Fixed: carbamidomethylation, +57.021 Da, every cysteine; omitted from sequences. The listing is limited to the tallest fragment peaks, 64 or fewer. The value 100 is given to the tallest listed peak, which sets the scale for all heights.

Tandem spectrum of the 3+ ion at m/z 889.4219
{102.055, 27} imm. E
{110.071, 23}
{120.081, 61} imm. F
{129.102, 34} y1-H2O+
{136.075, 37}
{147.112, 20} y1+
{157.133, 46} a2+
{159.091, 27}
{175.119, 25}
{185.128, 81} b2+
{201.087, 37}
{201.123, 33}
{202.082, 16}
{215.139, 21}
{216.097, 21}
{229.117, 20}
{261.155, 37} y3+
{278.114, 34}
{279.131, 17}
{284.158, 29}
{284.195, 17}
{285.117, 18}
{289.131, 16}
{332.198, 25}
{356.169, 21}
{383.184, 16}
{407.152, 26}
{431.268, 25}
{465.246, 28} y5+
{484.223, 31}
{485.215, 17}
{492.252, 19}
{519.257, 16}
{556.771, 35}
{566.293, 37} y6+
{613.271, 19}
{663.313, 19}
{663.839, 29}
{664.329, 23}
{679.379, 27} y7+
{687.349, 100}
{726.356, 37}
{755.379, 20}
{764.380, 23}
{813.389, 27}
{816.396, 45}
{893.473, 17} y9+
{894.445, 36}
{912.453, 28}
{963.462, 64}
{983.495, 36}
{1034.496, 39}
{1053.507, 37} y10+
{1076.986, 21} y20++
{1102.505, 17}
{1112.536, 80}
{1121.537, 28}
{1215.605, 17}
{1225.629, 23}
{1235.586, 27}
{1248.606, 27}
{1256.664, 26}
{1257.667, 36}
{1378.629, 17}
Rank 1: LAESLDACKPNEADVCDVITGFGGK, good
Mods: only the fixed ones
Molecular formula: C112H180N30O41S2
Calculated monoisotopic mass: 2665.2364 Da
Precursor error: +2.8 ppm
Matched intensity: 24%
Cleavages seen: 9 of 24
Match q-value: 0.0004
Observed mass: 2665.244 Da

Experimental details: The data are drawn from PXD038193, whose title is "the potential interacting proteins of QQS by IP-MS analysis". The biological material was derived from Arabidopsis thaliana. Recorded for this sample: material: anthers; time: flower stage 12-15; genotype: wild type; extract: anti-FLAG immunoprecipitation. Cleavage enzyme: trypsin. Tandem mass spectra were obtained on LTQ by means of HCD fragmentation.